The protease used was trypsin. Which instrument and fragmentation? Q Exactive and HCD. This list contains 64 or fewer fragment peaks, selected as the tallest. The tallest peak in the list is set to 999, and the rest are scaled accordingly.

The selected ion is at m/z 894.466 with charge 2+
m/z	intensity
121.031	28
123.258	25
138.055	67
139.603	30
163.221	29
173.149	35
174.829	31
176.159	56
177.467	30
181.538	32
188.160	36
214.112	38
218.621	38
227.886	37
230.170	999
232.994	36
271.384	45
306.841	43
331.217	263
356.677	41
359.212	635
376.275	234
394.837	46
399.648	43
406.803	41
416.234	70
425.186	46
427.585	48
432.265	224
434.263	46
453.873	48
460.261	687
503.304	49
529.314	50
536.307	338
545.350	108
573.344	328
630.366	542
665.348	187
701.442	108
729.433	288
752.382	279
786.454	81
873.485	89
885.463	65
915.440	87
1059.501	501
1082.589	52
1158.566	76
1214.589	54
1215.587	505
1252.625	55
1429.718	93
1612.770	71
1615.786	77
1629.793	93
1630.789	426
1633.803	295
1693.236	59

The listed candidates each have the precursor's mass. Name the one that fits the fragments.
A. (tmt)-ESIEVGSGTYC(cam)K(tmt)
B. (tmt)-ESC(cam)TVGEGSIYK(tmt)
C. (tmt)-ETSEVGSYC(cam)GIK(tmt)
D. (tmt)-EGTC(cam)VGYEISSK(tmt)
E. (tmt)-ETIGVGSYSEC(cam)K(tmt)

The answer is E. A count of matched b and y ions gives 5 for A, 3 for B, 4 for C, 4 for D and 17 for E.

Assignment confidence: almost certain
Fragment ions: y1 (376.275); y2 (536.307); y3 (665.348); y4 (752.382); y5 (915.440); y7 (1059.501); y8 (1158.566); y9 (1215.587); y11 (1429.718); b1 (359.212); b2 (460.261); b3 (573.344); b4 (630.366); b5 (729.433); b6 (786.454); b7 (873.485); b10 (1252.625); a1 (331.217); a2 (432.265); a3 (545.350); a5 (701.442); precursor-H2O++ (885.463); intact tag (230.170)